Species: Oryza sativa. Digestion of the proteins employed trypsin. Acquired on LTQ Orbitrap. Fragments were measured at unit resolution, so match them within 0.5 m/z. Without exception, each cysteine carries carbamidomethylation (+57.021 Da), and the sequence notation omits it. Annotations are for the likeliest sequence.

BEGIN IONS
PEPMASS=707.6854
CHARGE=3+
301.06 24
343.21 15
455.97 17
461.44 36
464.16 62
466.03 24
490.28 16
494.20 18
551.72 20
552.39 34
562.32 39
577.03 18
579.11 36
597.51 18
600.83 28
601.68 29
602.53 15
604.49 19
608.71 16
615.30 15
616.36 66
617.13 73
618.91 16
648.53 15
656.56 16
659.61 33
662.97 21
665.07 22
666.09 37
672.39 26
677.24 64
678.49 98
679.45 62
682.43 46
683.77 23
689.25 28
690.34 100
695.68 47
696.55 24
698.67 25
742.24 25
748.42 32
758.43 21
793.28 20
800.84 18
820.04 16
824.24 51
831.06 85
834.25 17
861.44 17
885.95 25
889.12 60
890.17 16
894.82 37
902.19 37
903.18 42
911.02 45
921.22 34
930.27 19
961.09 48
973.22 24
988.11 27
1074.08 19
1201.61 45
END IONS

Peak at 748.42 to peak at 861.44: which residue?
That is a gap of 113.02, so it matches leucine or isoleucine (L/I) (residue mass 113.08).

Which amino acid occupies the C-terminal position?
Lysine (K)

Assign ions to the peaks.
b(13)-H2O^2+ = 678.49, b(16)^2+ = 831.06, y(6) = 677.24, y(12)^2+ = 682.43, y(17)^2+ = 911.02, y(5) = 562.32, b(18)^2+ = 894.82, y(4) = 461.44, y(10)^2+ = 552.39, y(7) = 748.42, y(11)^2+ = 600.83, b(19)^2+ = 988.11, b(18)-H2O^2+ = 885.95, b(3) = 301.06, b(8) = 758.43, y(8) = 861.44

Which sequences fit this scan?
1. NSVATGEVYPLELADTGAWK (prob. 99%)

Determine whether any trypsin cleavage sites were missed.
Zero missed sites.

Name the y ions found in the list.
y4, y5, y6, y7, y8, y10, y11, y12 and y17.

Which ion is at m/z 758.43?
It is b(8) at m/z 758.43: the first 8 residues (NSVATGEV), charge 1+.